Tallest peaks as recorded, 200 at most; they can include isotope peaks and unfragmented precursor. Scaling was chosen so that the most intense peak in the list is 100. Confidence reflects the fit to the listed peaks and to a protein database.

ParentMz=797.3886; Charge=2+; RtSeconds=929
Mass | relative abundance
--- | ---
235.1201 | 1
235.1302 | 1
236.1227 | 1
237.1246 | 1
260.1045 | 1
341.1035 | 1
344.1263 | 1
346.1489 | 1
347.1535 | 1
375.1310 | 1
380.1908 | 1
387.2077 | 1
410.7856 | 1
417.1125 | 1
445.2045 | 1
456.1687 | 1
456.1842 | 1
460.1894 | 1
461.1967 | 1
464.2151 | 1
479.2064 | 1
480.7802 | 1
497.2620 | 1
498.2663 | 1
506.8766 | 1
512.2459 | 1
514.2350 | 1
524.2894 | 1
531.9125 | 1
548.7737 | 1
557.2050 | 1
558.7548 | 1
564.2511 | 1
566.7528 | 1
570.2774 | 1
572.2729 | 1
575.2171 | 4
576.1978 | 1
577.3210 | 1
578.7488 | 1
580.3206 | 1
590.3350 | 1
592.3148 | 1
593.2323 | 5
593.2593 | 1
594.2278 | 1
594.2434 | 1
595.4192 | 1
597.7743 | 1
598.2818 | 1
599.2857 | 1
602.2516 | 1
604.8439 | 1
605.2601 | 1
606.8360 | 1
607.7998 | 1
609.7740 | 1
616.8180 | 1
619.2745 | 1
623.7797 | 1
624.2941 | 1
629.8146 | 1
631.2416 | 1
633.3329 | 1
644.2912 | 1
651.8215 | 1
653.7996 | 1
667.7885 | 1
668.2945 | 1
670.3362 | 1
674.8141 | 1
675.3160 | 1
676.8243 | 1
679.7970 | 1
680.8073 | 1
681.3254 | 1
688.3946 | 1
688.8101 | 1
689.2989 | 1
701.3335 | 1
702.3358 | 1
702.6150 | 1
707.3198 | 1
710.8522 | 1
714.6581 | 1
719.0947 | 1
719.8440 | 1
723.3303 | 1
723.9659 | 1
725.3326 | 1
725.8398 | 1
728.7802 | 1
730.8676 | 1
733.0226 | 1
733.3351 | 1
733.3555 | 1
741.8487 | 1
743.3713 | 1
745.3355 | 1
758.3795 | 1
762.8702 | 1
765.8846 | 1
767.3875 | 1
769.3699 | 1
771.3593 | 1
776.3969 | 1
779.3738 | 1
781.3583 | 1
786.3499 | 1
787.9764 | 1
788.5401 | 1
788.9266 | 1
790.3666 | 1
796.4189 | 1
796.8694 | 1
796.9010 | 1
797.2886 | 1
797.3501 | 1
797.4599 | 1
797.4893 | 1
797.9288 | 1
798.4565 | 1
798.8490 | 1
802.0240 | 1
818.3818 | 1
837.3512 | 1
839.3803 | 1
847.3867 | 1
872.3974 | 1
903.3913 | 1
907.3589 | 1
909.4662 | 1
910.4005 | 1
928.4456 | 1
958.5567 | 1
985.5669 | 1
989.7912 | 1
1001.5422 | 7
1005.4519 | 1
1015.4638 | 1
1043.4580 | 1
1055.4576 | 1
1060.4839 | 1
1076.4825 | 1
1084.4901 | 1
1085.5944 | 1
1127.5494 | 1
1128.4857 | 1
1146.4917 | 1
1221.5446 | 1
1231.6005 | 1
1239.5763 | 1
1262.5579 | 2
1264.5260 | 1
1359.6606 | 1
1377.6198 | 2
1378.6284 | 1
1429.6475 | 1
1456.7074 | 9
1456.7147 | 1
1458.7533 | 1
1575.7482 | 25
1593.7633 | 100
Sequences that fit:
- HPENDPKGEGMAIAK (prob. 0.90)
PTMs: none | Chemical formula: C67H108N20O23S | Error: +0.6 ppm | Cleavages seen: 6 of 14 | Protein match: Ketol-acid reductoisomerase (NADP(+)) (ilvC, P58256) | Residues: 178-192 | Species: Escherichia coli | Observed mass: 1592.763 Da
Ion assignments:
235.1201: b2
346.1489: b3-H2O
380.1908: y8-NH3²⁺
460.1894: b4-H2O
575.2171: b5-H2O
576.1978: b5-NH3
590.3350: y6
593.2323: b5
679.7970: b13-H2O²⁺
688.8101: b13²⁺
702.3358: y7-NH3
719.8440: y14-H2O²⁺
758.3795: y8-H2O
776.3969: y8
818.3818: b7
1001.5422: y10
1043.4580: b10-H2O
1359.6606: y13
1429.6475: b14-H2O
1456.7074: y14
1593.7633: prec

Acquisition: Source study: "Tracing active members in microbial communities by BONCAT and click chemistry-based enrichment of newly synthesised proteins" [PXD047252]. The study covers Saccharomyces cerevisiae and Escherichia coli str. K-12 substr. W3110. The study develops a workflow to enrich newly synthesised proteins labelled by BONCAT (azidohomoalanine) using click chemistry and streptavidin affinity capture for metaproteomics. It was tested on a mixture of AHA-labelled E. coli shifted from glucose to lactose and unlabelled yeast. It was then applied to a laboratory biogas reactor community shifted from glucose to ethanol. Recorded for this sample: extract: newly synthesised protein eluate (amino acid-blocked streptavidin beads). Digestion was done with trypsin. Spectra from Bruker Daltonics timsTOF series.